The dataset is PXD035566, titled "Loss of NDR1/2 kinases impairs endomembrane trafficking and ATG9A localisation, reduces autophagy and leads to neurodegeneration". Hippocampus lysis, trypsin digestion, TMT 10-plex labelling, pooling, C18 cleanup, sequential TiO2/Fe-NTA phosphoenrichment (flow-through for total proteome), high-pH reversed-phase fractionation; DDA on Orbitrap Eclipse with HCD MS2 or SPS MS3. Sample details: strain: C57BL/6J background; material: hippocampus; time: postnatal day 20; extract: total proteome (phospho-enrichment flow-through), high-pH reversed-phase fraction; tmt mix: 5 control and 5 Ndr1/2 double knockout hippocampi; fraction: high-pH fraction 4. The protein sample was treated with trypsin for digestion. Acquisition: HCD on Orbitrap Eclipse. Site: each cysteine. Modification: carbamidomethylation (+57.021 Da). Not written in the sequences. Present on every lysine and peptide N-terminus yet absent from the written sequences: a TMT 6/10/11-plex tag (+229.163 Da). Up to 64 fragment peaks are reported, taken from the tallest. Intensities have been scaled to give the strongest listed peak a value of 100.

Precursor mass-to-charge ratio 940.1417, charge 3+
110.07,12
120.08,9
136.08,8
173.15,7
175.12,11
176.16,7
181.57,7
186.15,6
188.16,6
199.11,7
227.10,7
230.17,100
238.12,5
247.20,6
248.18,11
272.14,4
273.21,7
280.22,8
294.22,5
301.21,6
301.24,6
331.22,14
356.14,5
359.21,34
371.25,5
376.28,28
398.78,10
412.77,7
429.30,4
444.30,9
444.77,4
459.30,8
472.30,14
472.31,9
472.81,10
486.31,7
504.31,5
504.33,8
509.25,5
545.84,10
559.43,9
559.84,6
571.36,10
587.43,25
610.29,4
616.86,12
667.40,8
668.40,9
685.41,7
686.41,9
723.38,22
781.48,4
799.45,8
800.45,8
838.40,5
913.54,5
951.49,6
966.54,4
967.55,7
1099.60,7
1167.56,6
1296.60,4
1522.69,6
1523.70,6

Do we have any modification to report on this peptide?
Yes, the peptide bears oxidation on M4.

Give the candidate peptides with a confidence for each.
KPGM[+15.9949]FFNPEESELDLTYGNR, probability 0.99

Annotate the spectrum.
175.12  y1 +R
509.25  y4 +YGN
610.29  y5 +T
723.38  y6 +L
838.40  y7 +D
951.49  y8 +L
1167.56  y10 +SE
1296.60  y11 +E
1522.69  y13 +PE
587.43  b1 +K
294.22  b1++
371.25  b3++ +PG
444.77  b4++ +M[+15.9949]
272.14  y2-NH3
559.43  a1
356.14  PEE internal
120.08  F immonium
136.08  Y immonium
230.17  whole tag
1523.70  y13 isotope

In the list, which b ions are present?
b1, b3 and b4.

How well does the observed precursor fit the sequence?
Calculated m/z 940.1423 implies an error of -0.6 ppm.

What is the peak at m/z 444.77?
You are looking at b4++ at m/z 444.77, which corresponds to the first 4 residues (KPGM), charge 2+.

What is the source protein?
Glucose-6-phosphate 1-dehydrogenase X (G6pdx, Q00612), residues 408 to 427.